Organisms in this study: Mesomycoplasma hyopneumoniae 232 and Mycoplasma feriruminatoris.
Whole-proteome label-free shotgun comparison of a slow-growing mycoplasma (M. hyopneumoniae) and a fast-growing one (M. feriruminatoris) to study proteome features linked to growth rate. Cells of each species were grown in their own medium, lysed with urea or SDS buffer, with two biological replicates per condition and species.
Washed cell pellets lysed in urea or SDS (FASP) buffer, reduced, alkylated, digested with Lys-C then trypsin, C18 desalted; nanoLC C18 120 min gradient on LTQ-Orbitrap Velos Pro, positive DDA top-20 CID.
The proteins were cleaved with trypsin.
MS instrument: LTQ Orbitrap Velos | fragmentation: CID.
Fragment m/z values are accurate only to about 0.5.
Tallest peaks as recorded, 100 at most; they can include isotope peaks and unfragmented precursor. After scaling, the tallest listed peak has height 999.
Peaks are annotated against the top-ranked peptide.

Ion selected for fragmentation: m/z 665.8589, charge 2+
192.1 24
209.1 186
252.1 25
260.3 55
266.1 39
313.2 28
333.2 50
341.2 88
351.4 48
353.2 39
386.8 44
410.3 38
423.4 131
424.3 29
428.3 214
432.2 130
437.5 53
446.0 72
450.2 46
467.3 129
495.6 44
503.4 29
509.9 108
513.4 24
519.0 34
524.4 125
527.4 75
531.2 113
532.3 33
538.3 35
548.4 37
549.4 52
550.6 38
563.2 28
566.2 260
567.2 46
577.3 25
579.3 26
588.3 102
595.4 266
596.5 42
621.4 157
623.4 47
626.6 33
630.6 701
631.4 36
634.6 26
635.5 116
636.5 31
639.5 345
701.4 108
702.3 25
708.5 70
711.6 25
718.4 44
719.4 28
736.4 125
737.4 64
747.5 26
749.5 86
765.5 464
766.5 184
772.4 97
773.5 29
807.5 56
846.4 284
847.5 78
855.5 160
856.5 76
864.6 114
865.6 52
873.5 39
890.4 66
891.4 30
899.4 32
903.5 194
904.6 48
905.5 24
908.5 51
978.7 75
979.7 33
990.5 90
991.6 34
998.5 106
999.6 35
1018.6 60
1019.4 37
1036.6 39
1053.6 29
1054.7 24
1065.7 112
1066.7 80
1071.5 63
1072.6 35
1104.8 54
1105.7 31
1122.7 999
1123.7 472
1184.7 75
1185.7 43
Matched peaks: 209.1 = b(2) | 260.3 = y(2) | 266.1 = b(3) | 353.2 = b(4) | 423.4 = y(3) | 424.3 = y(3) isotope | 450.2 = b(5)-NH3 | 467.3 = b(5) | 524.4 = y(4) | 538.3 = a(6) | 548.4 = b(6)-H2O | 549.4 = b(6)-NH3 | 595.4 = y(5) | 596.5 = y(5) isotope | 621.4 = y(12)-H2O++ | 623.4 = b(7) | 630.6 = y(12)++ | 708.5 = y(6) | 718.4 = b(8)-H2O | 736.4 = b(8) | 737.4 = b(8) isotope | 747.5 = y(7)-H2O | 765.5 = y(7) | 766.5 = y(7) isotope | 807.5 = b(9) | 864.6 = y(8) | 865.6 = y(8) isotope | 890.4 = b(10)-H2O | 908.5 = b(10) | 978.7 = y(9) | 979.7 = y(9) isotope | 1053.6 = b(11)-H2O | 1054.7 = b(11)-H2O isotope | 1065.7 = y(10) | 1066.7 = y(10) isotope | 1071.5 = b(11) | 1072.6 = b(11) isotope | 1104.8 = y(11)-H2O | 1105.7 = y(11)-H2O isotope | 1122.7 = y(11) | 1123.7 = y(11) isotope | 1184.7 = b(12) | 1185.7 = b(12) isotope
Potential peptides:
- AHGSNVGIATYIK 0.99
Monoisotopic mass: 1329.7041 Da | Explained intensity: 57% | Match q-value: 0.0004 | Protein's organism: Mesomycoplasma hyopneumoniae | Neutral mass: 1329.703 Da | Order not fixed by the main ion series: none